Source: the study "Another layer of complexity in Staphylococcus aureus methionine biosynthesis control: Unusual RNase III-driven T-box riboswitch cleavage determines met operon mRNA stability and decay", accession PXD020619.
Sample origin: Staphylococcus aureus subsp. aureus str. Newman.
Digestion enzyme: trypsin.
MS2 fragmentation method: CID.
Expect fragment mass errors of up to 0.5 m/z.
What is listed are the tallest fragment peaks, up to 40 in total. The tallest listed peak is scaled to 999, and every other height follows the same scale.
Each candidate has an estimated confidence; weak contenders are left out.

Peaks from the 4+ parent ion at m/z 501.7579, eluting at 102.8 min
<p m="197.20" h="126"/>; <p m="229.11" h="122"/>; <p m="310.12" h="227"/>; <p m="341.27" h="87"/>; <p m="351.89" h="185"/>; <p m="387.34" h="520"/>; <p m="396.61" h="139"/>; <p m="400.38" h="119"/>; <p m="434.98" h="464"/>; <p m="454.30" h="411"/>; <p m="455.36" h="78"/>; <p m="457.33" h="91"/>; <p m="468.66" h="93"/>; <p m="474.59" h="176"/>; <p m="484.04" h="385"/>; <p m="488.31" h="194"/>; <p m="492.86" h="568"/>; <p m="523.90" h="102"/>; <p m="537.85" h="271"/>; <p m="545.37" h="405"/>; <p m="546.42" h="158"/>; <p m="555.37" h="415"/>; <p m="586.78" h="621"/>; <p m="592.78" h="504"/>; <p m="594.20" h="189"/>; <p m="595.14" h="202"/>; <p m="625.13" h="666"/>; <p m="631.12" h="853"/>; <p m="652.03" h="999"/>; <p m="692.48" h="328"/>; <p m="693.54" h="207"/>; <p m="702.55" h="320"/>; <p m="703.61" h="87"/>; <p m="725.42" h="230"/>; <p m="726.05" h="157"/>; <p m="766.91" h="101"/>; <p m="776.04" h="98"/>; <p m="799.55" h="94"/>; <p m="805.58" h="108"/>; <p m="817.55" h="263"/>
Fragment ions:
- b2, 229.11
- y2, 341.27
- y5 2+, 351.89
- b12 3+, 434.98
- y3, 454.30
- y3 13C, 455.36
- b13 3+, 484.04
- b10 2+, 537.85
- y4, 555.37
- y15 3+, 592.78
- y16 3+, 631.12
- b12 2+, 652.03
- y5, 702.55
- y5 13C, 703.61
- b13 2+, 725.42
- b14-H2O 2+, 766.91
- b14 2+, 776.04
- y6-H2O, 799.55
- y6, 817.55
Top hit: IDAGEHK(+8.01)EDALDFTLWK(+8.01)
Confidence: almost certain, 99%
Modifications: a heavy SILAC label on K7 and a heavy SILAC label on K17; Intensity explained: 53%; Bonds covered: 8 of 16; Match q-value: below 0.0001; Species: Staphylococcus aureus; Neutral mass: 2003.002 Da; Residues whose order the peaks leave open: A3-A10, W16-K17